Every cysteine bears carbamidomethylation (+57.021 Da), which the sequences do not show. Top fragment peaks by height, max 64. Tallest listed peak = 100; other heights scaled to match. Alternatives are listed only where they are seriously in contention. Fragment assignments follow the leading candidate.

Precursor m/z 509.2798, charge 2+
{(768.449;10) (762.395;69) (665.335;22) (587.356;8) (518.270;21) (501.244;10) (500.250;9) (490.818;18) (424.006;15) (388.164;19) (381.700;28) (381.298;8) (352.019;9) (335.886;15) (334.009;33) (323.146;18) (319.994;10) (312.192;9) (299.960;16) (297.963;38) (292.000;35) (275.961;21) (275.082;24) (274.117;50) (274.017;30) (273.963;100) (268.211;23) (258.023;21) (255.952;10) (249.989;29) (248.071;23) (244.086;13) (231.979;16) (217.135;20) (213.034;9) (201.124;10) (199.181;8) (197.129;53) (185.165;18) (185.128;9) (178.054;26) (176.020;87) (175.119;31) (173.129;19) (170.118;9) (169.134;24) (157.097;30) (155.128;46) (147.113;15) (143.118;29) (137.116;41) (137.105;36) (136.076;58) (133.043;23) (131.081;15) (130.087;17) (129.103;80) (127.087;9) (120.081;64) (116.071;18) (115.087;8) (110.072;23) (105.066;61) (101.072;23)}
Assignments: 175.119: y1+, 518.270: y5+, 665.335: y6+, 762.395: y7+, 381.700: y7++, 157.097: b2+, 501.244: y5-NH3+, 129.103: a2+, 101.072: immonium Q, 120.081: immonium F
Potential peptides:
1) GVVPFQAGSR - favoured

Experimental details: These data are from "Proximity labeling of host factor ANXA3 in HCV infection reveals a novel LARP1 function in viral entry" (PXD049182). Conditions of this sample: organism: Homo sapiens; hepatitis C virus; strain: Huh7.5; material: cell lysate streptavidin pull-down; extract: biotinylated proteins, streptavidin enrichment, in-gel trypsin digest. For digestion, trypsin was used. Instrument and fragmentation method: Q Exactive, HCD.